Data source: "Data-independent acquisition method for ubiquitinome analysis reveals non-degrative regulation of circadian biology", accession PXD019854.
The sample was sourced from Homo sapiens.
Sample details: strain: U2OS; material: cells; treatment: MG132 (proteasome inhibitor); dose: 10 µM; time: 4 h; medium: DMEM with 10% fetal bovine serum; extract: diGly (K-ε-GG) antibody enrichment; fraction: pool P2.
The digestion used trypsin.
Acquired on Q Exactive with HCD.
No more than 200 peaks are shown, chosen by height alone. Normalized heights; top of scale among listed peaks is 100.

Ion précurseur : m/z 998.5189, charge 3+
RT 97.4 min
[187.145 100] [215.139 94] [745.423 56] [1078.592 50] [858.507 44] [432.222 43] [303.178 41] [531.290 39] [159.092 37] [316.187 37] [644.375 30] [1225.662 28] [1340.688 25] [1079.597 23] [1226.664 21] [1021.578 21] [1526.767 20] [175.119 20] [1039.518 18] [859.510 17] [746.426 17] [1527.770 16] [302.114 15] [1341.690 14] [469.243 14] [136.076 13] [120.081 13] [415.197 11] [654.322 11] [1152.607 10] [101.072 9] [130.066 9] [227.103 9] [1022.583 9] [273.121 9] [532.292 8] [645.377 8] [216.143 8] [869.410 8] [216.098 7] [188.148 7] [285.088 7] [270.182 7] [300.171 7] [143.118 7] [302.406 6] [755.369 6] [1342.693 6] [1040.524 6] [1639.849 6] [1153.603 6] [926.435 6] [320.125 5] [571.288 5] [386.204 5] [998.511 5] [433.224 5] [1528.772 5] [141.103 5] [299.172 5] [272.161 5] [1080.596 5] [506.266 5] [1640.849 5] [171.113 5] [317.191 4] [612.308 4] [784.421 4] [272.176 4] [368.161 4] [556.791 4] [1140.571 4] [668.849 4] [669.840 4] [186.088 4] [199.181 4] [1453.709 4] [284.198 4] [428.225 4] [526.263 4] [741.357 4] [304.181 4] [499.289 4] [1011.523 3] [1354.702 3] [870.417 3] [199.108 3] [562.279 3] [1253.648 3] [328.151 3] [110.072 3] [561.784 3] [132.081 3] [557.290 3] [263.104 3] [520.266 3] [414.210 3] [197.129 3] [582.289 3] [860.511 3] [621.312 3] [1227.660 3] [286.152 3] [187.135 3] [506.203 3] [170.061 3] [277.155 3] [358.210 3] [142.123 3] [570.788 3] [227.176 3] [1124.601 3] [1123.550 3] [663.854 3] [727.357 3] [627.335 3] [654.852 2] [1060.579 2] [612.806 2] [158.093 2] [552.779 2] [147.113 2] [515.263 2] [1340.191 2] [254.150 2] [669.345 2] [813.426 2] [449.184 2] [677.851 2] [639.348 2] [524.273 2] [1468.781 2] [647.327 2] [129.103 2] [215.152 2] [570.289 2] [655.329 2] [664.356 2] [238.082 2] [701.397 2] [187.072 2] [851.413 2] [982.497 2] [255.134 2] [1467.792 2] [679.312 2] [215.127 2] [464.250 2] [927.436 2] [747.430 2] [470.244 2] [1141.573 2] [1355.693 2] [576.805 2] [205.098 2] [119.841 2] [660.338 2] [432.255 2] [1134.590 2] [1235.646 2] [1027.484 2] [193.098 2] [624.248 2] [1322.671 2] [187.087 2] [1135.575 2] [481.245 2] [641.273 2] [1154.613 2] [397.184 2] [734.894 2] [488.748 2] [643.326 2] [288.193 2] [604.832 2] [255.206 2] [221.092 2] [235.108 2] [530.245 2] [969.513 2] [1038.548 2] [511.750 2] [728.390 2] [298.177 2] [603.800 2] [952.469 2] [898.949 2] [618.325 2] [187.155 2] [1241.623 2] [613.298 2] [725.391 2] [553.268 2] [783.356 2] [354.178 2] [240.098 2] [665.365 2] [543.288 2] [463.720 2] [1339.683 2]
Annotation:
y1: 175.12
y2: 303.18
y3: 432.22
y4: 531.29
y5: 644.38
y6: 745.42
y7: 858.51
y8: 1021.58
y9: 1078.59
y10: 1225.66
y11: 1340.69
y12: 1526.77
y13: 1639.85
y22 2+: 1339.68
b2: 215.14
b3: 316.19
b6: 784.42
b11: 1241.62
b11 2+: 621.31
b12: 1354.70
b12 2+: 677.85
b13: 1467.79
y1-NH3: 158.09
y2-NH3: 286.15
y3-H2O: 414.21
y3-NH3: 415.20
y6-NH3: 728.39
y9-H2O: 1060.58
y11-H2O: 1322.67
y12-NH3 2+: 755.37
b2-H2O: 197.13
b3-H2O: 298.18
b5-H2O: 524.27
b8-NH3: 952.47
b9-NH3: 1039.52
b11-H2O 2+: 612.31
b12-H2O 2+: 668.85
b13-H2O 2+: 725.39
a2: 187.15
a3: 288.19
int. GL-CO: 143.12
int. GL: 171.11
int. GQ: 186.09
int. GY-CO: 193.10
int. TP: 199.11
int. LI-CO: 199.18
int. FG: 205.10
int. QS: 216.10
int. GY: 221.09
int. PE: 227.10
int. LI: 227.18
int. DF-CO: 235.11
int. DF: 263.10
int. IW-CO: 272.18
int. GQS: 273.12
int. YL: 277.16
int. GLI: 284.20
int. QGL: 299.17
int. IW: 300.17
int. WD: 302.11
int. DFG: 320.13
int. TPE: 328.15
int. FGY: 368.16
int. SQGL: 386.20
int. K[GG]GQ: 428.23
int. WDF: 449.18
int. PEK[GG]: 469.24
int. FGYL: 481.25
int. WDFG: 506.20
int. PEK[GG]G: 526.26
int. TPEK[GG]: 570.29
int. PEK[GG]GQ: 654.32
int. PEK[GG]GQS: 741.36
imm Q: 101.07
imm F: 120.08
imm Y: 136.08
imm W: 159.09
a2 isotope: 188.15
b2 isotope: 216.14
y2 isotope: 304.18
b3 isotope: 317.19
y3 isotope: 433.22
int. PEK[GG] isotope: 470.24
y4 isotope: 532.29
b11-H2O 2+ isotope: 612.81
y5 isotope: 645.38
int. PEK[GG]GQ isotope: 655.33
b12-H2O 2+ isotope: 669.35
y6 isotope: 746.43
y6 2nd isotope: 747.43
y7 isotope: 859.51
y7 2nd isotope: 860.51
y8 isotope: 1022.58
b9-NH3 isotope: 1040.52
y9 isotope: 1079.60
y9 2nd isotope: 1080.60
y10 isotope: 1226.66
y10 2nd isotope: 1227.66
y22 2+ isotope: 1340.19
y11 isotope: 1341.69
y11 2nd isotope: 1342.69
y12 isotope: 1527.77
y12 2nd isotope: 1528.77
y13 isotope: 1640.85
Sequence: TLTPEK[GG]GQSQGLIWDFGYLTLVEQR 0.99
Mods: a diglycine remnant of ubiquitin on K6
Precursor mass error: +1.8 ppm
Cleavages seen: 17 of 24
Organism: Homo sapiens
Neutral mass: 2992.535 Da
Order not fixed by the main ion series: T1-L2, P4-K6, G7-G11